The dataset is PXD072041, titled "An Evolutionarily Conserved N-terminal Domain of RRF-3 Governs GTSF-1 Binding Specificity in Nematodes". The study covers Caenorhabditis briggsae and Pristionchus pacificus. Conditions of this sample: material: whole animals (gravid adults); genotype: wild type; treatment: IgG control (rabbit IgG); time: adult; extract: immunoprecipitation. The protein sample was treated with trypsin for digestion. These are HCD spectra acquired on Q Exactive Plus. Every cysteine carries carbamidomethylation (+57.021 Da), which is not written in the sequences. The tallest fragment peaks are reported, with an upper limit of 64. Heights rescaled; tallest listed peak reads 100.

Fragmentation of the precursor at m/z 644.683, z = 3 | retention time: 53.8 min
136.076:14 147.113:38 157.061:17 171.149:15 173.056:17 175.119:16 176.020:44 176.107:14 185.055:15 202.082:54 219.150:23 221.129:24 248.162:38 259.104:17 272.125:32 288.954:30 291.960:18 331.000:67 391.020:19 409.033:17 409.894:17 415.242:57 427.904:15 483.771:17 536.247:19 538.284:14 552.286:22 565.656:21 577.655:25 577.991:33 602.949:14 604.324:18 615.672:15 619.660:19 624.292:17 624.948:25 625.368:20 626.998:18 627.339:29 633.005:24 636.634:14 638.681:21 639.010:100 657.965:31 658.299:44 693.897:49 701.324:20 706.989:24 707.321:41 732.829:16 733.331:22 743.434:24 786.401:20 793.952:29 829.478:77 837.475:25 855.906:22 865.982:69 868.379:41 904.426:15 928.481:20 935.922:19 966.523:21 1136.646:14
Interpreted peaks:
147.113: y1
185.055: b2-NH3
202.082: b2
248.162: y2
259.104: b3
415.242: y8++
483.771: y9++
552.286: b11++
577.655: y17+++
577.991: y17+++ 13C
615.672: y18+++
625.368: y12++
638.681: p-H2O+++
639.010: p-NH3+++
693.897: y13++
743.434: y14++
786.401: b16++
793.952: y15++
829.478: y8
837.475: y16++
865.982: y17++
966.523: p++
1136.646: y11
Possible sequences:
  SNGSTVHIGIHPSNVAITK [secure, 99%]
Mods: none | Elemental formula: C83H138N26O27 | Explained intensity: 46% | Bonds covered: 13 of 18 | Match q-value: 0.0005 | Order not shown by the fragments: G9-I10, P12-A16